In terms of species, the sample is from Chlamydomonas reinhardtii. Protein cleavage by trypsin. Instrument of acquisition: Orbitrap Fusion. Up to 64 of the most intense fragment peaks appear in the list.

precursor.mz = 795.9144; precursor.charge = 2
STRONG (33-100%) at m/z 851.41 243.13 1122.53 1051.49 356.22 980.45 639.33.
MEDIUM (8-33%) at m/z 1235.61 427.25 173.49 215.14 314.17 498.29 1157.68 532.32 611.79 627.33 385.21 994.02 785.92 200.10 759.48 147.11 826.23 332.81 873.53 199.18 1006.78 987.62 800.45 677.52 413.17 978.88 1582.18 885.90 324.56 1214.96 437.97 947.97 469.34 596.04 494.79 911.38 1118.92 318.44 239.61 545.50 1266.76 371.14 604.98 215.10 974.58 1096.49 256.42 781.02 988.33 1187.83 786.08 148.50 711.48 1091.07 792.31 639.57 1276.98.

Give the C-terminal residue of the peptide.
That is arginine (R).

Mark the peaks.
y5 = 639.33; y7 = 851.41; y8 = 980.45; y9 = 1051.49; y10 = 1122.53; y11 = 1235.61; b2 = 243.13; b3 = 356.22; a2 = 215.14; internal-LAAE = 385.21; internal-AEPD = 413.17; internal-EILA = 427.25

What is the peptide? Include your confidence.
LEILAAEPDMYVAR, 99%

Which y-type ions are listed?
y5, y7, y8, y9, y10 and y11.

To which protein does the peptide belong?
Alpha-amylase (CHLRE_08g384750v5, A0A2K3DIB0), residues 446 to 459; it is shared, with other genes numbering 1.

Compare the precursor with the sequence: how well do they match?
Using the theoretical m/z of 795.9134, one obtains an error of +1.2 ppm.